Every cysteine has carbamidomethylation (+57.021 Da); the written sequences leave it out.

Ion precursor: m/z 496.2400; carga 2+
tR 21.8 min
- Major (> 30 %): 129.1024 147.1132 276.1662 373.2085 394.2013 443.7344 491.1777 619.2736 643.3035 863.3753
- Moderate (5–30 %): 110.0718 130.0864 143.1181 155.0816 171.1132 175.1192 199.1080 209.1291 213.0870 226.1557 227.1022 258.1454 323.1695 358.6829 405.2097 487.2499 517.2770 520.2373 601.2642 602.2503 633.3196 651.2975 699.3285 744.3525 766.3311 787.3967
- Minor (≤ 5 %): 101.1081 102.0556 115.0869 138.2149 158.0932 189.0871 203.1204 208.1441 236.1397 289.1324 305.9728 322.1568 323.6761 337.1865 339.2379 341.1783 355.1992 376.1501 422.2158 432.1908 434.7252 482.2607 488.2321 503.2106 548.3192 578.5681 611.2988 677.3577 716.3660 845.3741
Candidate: KPDYDPEK (99%)
Modified residues: none; Formula: C44H66N10O16; Intensity explained: 45%; Cleavages seen: 6 of 7; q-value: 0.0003; From protein: Conserved oligomeric Golgi complex subunit 5 (COG5, Q9UP83); Location: 465-472; Observed mass: 990.465 Da; Order taken from the database: P6-E7
What each peak is: 101.1081: a1 | 102.0556: imm. E | 129.1024: y1-H2O | 130.0864: y1-NH3 | 147.1132: y1 | 208.1441: b2-H2O | 209.1291: b2-NH3 | 226.1557: b2 | 258.1454: y2-H2O | 323.1695: b3-H2O | 341.1783: b3 | 355.1992: y3-H2O | 373.2085: y3 | 376.1501: int PDY | 432.1908: y7²⁺ | 488.2321: y4 | 491.1777: int PDYD | 601.2642: b5-H2O | 602.2503: b5-NH3 | 619.2736: b5 | 651.2975: y5 | 766.3311: y6 | 845.3741: b7 | 863.3753: y7

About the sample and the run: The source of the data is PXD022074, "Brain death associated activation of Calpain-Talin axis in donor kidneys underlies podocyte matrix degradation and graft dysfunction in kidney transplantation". The sample was taken from Homo sapiens. The sample: run type: fraction series; material: kidney cortex biopsy, pooled; fraction: gel slice 08. Digestion enzyme: trypsin. Acquisition was done on Q Exactive HF.